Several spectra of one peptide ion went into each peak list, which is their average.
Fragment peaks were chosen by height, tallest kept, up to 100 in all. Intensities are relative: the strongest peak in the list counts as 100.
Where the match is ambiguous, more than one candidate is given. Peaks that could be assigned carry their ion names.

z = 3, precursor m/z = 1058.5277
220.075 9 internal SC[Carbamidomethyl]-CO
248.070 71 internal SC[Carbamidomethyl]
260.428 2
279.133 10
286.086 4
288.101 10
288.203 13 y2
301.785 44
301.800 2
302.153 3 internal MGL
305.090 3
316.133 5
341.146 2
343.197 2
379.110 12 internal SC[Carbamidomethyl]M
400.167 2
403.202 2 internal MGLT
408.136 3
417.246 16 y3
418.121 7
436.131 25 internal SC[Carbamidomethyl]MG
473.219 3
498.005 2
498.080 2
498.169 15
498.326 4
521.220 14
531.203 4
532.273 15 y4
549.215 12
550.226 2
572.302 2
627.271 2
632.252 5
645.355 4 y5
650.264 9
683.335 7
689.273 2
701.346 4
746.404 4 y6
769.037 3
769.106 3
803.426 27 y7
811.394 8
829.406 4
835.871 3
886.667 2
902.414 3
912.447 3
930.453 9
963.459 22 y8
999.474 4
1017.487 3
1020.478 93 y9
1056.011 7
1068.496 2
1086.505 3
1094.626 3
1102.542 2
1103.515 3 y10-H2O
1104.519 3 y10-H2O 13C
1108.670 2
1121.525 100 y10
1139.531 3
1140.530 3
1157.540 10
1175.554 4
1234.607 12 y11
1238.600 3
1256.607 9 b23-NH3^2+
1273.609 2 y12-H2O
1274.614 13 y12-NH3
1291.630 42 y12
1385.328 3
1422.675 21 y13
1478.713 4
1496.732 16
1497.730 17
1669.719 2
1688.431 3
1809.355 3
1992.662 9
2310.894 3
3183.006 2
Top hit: LKEIIHQQMGGLRSC[Carbamidomethyl]MGLTGC[Carbamidomethyl]GTIDELR
Confidence in the match: 0.90
Chemical formula: C131H225N41O42S4
Matched intensity: 61%
Backbone bonds with an ion: 12 of 27

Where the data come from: The sample analysed here came from Escherichia coli. Fragmentation = HCD.